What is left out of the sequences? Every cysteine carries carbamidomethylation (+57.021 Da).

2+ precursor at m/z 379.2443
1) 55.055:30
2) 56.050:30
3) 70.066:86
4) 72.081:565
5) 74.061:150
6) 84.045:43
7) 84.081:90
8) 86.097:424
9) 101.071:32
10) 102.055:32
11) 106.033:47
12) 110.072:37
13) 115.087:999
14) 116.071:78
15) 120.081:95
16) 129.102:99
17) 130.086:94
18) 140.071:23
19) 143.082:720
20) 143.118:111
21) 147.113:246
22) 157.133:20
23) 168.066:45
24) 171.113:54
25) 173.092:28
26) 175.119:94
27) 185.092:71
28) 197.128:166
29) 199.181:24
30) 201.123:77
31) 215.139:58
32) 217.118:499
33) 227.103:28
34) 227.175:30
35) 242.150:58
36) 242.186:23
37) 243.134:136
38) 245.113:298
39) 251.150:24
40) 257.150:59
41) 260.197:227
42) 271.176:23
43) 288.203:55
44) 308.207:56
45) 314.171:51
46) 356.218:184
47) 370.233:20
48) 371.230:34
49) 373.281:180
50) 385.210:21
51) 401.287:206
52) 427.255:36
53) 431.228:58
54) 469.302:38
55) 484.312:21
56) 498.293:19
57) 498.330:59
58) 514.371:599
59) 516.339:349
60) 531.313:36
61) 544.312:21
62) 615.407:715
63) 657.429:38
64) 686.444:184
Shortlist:
- AAVE[Methyl]LLK 0.75
- AAVE[Methyl]ILK 0.15
Precursor neutral mass: 756.474 Da
Interpreted peaks, assuming the first: y1 (147.113), y2 (260.197), y3 (373.281), y4 (516.339), y5 (615.407), y5^2 (308.207), y6 (686.444), b2 (143.082), b3 (242.150), b4 (385.210), b5 (498.293), y1-H2O (129.102), y1-NH3 (130.086), y2-H2O (242.186), y4-H2O (498.330), a2 (115.087), int(AV-CO) (143.118), int(AV) (171.113), int(LL-CO) (199.181), int(VE[Methyl]-CO) (215.139), int(LL) (227.175), int(VE[Methyl]) (243.134), int(E[Methyl]L) (257.150), int(AVE[Methyl]) (314.171), int(VE[Methyl]L) (356.218), int(E[Methyl]LL) (370.233), int(AVE[Methyl]L) (427.255), int(VE[Methyl]LL) (469.302), Imm-V (72.081), Imm-K-NH3 (84.081), Imm-L/I (86.097)

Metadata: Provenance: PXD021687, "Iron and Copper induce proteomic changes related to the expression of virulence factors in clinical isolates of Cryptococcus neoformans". Species: Cryptococcus neoformans VNI. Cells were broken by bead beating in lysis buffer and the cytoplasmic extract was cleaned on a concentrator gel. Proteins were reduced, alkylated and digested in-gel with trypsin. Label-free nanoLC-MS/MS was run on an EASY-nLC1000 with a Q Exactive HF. Sample details: strain: clinical isolate 2807 (VNI); material: cytoplasmic protein extract of yeast cells; medium: minimal medium. Digested with trypsin. Measured on Q Exactive HF.